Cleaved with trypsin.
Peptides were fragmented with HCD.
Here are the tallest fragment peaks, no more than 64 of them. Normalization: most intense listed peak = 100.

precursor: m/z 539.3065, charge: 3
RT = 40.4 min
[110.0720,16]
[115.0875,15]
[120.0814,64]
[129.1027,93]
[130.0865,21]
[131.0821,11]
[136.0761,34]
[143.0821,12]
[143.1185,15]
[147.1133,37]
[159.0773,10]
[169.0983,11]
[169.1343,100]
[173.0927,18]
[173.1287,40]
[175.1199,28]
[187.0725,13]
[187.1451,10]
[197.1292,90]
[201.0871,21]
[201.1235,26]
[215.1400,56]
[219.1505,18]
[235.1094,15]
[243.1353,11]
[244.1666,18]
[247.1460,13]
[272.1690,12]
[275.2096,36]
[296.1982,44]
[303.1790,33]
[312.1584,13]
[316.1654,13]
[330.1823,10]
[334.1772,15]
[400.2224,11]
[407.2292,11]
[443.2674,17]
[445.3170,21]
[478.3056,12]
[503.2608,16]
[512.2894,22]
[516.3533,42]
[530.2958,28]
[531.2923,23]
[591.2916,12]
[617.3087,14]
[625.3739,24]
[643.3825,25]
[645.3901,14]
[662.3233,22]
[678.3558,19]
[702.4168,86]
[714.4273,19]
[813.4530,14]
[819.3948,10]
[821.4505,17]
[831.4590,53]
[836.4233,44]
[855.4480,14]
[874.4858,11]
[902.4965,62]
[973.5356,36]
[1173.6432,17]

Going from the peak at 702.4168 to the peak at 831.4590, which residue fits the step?
The distance between the peaks is 129.0422, which fits the residue mass of glutamate (E), 129.0426.

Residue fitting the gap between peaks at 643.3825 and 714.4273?
Measured gap 71.0448 versus residue mass 71.0371: a match to alanine (A).

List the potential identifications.
PVVFSLAAEGEAGIKK (99%)

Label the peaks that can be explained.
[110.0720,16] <n/a>
[115.0875,15] <int AA-CO>
[120.0814,64] <F immonium>
[129.1027,93] <y1-H2O>
[130.0865,21] <y1-NH3>
[131.0821,11] <n/a>
[136.0761,34] <n/a>
[143.0821,12] <int AA>
[143.1185,15] <n/a>
[147.1133,37] <y1>
[159.0773,10] <int EG-CO>
[169.0983,11] <n/a>
[169.1343,100] <a2>
[173.0927,18] <int AE-CO>
[173.1287,40] <int SL-CO>
[175.1199,28] <n/a>
[187.0725,13] <int EG>
[187.1451,10] <n/a>
[197.1292,90] <b2>
[201.0871,21] <int AE>
[201.1235,26] <int SL>
[215.1400,56] <n/a>
[219.1505,18] <int VF-CO>
[235.1094,15] <int FS>
[243.1353,11] <n/a>
[244.1666,18] <n/a>
[247.1460,13] <int VF>
[272.1690,12] <n/a>
[275.2096,36] <y2>
[296.1982,44] <b3>
[303.1790,33] <n/a>
[312.1584,13] <n/a>
[316.1654,13] <int VFS-H2O>
[330.1823,10] <n/a>
[334.1772,15] <int VFS>
[400.2224,11] <n/a>
[407.2292,11] <y8-H2O++>
[443.2674,17] <b4>
[445.3170,21] <y4>
[478.3056,12] <n/a>
[503.2608,16] <n/a>
[512.2894,22] <b5-H2O>
[516.3533,42] <y5>
[530.2958,28] <b5>
[531.2923,23] <n/a>
[591.2916,12] <n/a>
[617.3087,14] <n/a>
[625.3739,24] <b6-H2O>
[643.3825,25] <b6>
[645.3901,14] <y6>
[662.3233,22] <n/a>
[678.3558,19] <n/a>
[702.4168,86] <y7>
[714.4273,19] <b7>
[813.4530,14] <y8-H2O>
[819.3948,10] <n/a>
[821.4505,17] <n/a>
[831.4590,53] <y8>
[836.4233,44] <n/a>
[855.4480,14] <n/a>
[874.4858,11] <n/a>
[902.4965,62] <y9>
[973.5356,36] <y10>
[1173.6432,17] <y12>